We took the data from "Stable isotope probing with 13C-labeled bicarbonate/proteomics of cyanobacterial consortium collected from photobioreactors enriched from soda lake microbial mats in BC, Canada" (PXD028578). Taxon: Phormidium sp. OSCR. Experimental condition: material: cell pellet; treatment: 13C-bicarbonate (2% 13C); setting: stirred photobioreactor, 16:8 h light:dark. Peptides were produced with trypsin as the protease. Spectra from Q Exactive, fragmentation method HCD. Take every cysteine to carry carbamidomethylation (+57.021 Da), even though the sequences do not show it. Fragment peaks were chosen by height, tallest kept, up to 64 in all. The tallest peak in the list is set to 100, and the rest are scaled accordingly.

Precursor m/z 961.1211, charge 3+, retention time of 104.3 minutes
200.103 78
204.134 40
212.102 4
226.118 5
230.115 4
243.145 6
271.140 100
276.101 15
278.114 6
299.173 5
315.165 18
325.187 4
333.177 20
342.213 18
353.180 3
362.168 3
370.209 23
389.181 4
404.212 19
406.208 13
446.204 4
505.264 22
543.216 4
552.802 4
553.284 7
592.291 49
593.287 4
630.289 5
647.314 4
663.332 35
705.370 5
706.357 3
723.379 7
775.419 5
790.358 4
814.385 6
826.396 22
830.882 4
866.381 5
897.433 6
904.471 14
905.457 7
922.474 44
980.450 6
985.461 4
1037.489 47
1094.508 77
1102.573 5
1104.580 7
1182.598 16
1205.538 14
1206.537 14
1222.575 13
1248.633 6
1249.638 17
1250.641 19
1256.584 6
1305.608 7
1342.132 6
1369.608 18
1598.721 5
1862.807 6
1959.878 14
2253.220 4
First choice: AQAVYNKFPYTTQM(+15.99)QGPNYASTAEGK, 0.99
Mods: oxidation on M14
Order not shown by the fragments: A1-Q2, Y5-N6, T12-Q13, P17-N18, G25-K26
Peaks accounted for:
200.103 78 b2
204.134 40 y2
212.102 4 internal PN
226.118 5 ?
230.115 4 internal TQ
243.145 6 a3
271.140 100 b3
276.101 15 internal QM(+15.99)
278.114 6 internal YN
299.173 5 internal QAV
315.165 18 y3-H2O
325.187 4 ?
333.177 20 y3
342.213 18 a4
353.180 3 b4-NH3
362.168 3 ?
370.209 23 b4
389.181 4 ?
404.212 19 y4
406.208 13 internal YNK
446.204 4 internal PNYA
505.264 22 y5
543.216 4 ?
552.802 4 ?
553.284 7 ?
592.291 49 y6
593.287 4 ?
630.289 5 b6-NH3
647.314 4 b6
663.332 35 y7
705.370 5 ?
706.357 3 ?
723.379 7 ?
775.419 5 b7
790.358 4 ?
814.385 6 ?
826.396 22 y8
830.882 4 ?
866.381 5 ?
897.433 6 ?
904.471 14 b8-H2O
905.457 7 b8-NH3
922.474 44 b8
980.450 6 y18 2+
985.461 4 ?
1037.489 47 y10
1094.508 77 y11
1102.573 5 ?
1104.580 7 ?
1182.598 16 b10
1205.538 14 y12-NH3
1206.537 14 y12-NH3 13C
1222.575 13 y12
1248.633 6 ?
1249.638 17 ?
1250.641 19 ?
1256.584 6 y22 2+
1305.608 7 y13-CH4SO
1342.132 6 ?
1369.608 18 y13
1598.721 5 y15
1862.807 6 y17
1959.878 14 y18
2253.220 4 ?